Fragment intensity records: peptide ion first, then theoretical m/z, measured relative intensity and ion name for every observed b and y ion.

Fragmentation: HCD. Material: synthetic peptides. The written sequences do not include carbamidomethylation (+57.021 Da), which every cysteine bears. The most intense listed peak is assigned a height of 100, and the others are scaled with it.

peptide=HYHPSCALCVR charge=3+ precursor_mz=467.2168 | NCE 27
mass=175.119;height=20 (y1)
mass=268.124;height=5 (b4++)
mass=301.130;height=33 (b2)
mass=311.640;height=31 (b5++)
mass=389.689;height=5 (y6++)
mass=391.656;height=22 (b6++)
mass=427.174;height=24 (b7++)
mass=434.218;height=38 (y3)
mass=438.188;height=53 (b3)
mass=481.731;height=100 (y8++)
mass=483.716;height=5 (b8++)
mass=547.302;height=49 (y4)
mass=618.339;height=47 (y5)
mass=778.370;height=74 (y6)
mass=853.341;height=5 (b7)
mass=865.402;height=28 (y7)
mass=962.455;height=15 (y8)

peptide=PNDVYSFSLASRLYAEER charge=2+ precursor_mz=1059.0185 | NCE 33
mass=175.119;height=58 (y1)
mass=212.103;height=13 (b2)
mass=304.162;height=59 (y2)
mass=327.130;height=68 (b3)
mass=426.198;height=26 (b4)
mass=667.305;height=8 (y5)
mass=764.891;height=8 (y13++)
mass=780.389;height=11 (y6)
mass=846.423;height=6 (y14++)
mass=895.957;height=100 (y15++)
mass=953.471;height=18 (y16++)
mass=1450.733;height=6 (b13)
mass=1813.875;height=17 (b16)
mass=1942.918;height=9 (b17)

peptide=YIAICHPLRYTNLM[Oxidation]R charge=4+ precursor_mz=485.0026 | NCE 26
mass=175.119;height=1 (y1)
mass=277.155;height=6 (b2)
mass=322.154;height=1 (y2)
mass=348.192;height=1 (b3)
mass=393.882;height=1 (y9+++)
mass=435.238;height=1 (y3)
mass=439.568;height=1 (y10+++)
mass=485.250;height=3 (y7++)
mass=492.911;height=9 (y11+++)
mass=530.606;height=7 (y12+++)
mass=541.792;height=1 (y8++)
mass=549.281;height=1 (y4)
mass=554.285;height=100 (y13+++)
mass=590.319;height=16 (y9++)
mass=591.980;height=16 (y14+++)
mass=621.307;height=1 (b5)
mass=650.329;height=1 (y5)
mass=658.848;height=10 (y10++)
mass=738.864;height=17 (y11++)
mass=758.365;height=1 (b6)
mass=795.406;height=3 (y12++)
mass=813.392;height=1 (y6)
mass=830.924;height=2 (y13++)

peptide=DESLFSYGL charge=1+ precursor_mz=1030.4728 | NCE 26
mass=189.123;height=8 (y2)
mass=245.077;height=28 (b2)
mass=332.109;height=76 (b3)
mass=352.187;height=48 (y3)
mass=439.219;height=26 (y4)
mass=445.193;height=100 (b4)
mass=586.287;height=72 (y5)
mass=592.261;height=72 (b5)
mass=679.293;height=62 (b6)
mass=699.371;height=12 (y6)
mass=786.403;height=8 (y7)
mass=842.357;height=24 (b7)
mass=899.378;height=24 (b8)

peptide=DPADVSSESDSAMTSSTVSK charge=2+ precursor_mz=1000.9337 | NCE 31
mass=213.087;height=19 (b2)
mass=234.145;height=15 (y2)
mass=284.124;height=46 (b3)
mass=333.213;height=10 (y3)
mass=399.151;height=100 (b4)
mass=434.261;height=8 (y4)
mass=498.219;height=48 (b5)
mass=521.293;height=16 (y5)
mass=585.251;height=15 (b6)
mass=608.325;height=20 (y6)
mass=709.373;height=21 (y7)
mass=801.326;height=8 (b8)
mass=840.413;height=15 (y8)
mass=998.482;height=11 (y10)
mass=1113.509;height=9 (y11)
mass=1200.541;height=24 (y12)
mass=1329.584;height=11 (y13)
mass=1416.616;height=32 (y14)
mass=1503.648;height=48 (y15)
mass=1602.716;height=9 (y16)
mass=1717.743;height=8 (y17)